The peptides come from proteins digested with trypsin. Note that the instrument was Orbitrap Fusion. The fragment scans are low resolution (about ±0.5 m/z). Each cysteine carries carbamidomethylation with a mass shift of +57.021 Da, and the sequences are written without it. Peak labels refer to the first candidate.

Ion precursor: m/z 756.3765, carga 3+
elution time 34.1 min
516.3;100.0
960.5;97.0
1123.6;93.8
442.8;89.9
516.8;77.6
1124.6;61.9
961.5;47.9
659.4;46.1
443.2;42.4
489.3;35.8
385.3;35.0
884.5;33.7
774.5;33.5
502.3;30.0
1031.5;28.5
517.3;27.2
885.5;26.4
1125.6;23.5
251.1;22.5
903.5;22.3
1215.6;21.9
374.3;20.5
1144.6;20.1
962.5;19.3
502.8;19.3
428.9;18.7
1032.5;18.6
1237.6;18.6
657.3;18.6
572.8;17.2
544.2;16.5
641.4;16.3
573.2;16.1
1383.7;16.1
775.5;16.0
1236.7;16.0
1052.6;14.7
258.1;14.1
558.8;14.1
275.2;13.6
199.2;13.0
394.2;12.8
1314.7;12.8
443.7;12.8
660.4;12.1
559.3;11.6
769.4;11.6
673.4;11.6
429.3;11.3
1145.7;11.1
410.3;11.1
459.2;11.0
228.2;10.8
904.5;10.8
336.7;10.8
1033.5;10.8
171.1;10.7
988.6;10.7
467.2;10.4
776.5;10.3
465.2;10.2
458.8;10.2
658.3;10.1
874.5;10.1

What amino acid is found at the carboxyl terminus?
Lysine, written K.

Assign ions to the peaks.
516.3 b9 2+ or a5, 960.5 y9, 1123.6 y10, 442.8 b8 2+, 1124.6 y10 13C, 961.5 y9 13C, 659.4 y6, 489.3 y4, 884.5 b8, 774.5 y7, 1031.5 b9, 903.5 y8, 374.3 y3, 1144.6 b10, 1032.5 b9 13C, 657.3 b6, 572.8 b10 2+, 544.2 b5, 641.4 y6-H2O, 1383.7 y12, 775.5 y7 13C, 1236.7 y11, 275.2 y2, 660.4 y6 13C, 1145.7 b10 13C, 904.5 y8 13C, 658.3 b6 13C

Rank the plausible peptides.
  DPHGHIVQFLYGEDGIDVQK (prob. 99%)

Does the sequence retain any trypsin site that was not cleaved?
No site was missed.

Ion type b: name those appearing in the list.
b5, b6, b8, b9 and b10.

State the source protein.
Multifunctional fusion protein (rpo1C, A9A460), residues 837 to 856.

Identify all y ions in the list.
y2, y3, y4, y6, y7, y8, y9, y10, y11 and y12.